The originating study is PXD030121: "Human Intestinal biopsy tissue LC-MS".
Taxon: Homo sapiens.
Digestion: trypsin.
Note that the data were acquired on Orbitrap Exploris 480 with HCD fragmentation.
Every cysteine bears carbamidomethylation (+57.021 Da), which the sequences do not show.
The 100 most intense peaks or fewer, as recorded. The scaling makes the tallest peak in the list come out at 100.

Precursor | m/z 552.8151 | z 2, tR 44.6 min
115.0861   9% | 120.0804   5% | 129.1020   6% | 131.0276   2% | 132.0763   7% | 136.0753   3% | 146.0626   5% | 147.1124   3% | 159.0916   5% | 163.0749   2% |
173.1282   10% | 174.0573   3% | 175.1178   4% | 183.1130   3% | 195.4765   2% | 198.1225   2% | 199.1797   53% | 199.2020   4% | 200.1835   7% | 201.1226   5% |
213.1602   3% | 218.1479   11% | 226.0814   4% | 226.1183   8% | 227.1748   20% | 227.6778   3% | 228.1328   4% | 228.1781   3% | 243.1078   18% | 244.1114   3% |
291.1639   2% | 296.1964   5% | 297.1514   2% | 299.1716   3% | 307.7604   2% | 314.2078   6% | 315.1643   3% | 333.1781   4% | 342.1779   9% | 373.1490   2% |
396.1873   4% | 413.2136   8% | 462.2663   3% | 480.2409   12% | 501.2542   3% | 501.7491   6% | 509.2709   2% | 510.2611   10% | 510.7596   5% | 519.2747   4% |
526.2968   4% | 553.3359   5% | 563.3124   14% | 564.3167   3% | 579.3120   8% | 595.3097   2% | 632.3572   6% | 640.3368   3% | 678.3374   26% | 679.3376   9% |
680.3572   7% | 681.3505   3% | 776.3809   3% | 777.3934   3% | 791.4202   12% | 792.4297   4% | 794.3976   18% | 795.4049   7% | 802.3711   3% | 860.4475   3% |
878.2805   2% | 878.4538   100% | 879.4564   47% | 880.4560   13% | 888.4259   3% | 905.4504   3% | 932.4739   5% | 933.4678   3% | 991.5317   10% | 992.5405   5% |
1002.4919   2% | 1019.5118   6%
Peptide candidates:
* IISIDTSSLR - 0.99
Molecular formula: C47H85N13O17 | Calculated mass: 1103.6186 Da | Share of listed intensity explained: 56% | Protein's organism: Homo sapiens | Residues whose order the peaks leave open: S7-L9
Labelled peaks:
ion	m/z
y1	175.1178
y4	462.2663
y5	563.3124
y6	678.3374
y7	791.4202
y8	878.4538
y9	991.5317
b2	227.1748
b3	314.2078
y8-H2O	860.4475
b3-H2O	296.1964
a2	199.1797
IS-CO internal	173.1282
IS-H2O internal	183.1130
IS internal	201.1226
a2 M+1	200.1835
b2 M+1	228.1781
y5 M+1	564.3167
y6 M+1	679.3376
y7 M+1	792.4297
y8 M+1	879.4564
y8 M+2	880.4560
y9 M+1	992.5405
Likely co-fragmented peptide: NQVALNPQNTVFDAK [z=3] - y1 147.1124, y2 218.1479, b2 243.1078, y3 333.1781, b3 342.1779, b4 413.2136, y4 480.2409, b5 526.2968, y5 579.3120, b6 640.3368, y6 680.3572, y7 794.3976, y9 1019.5118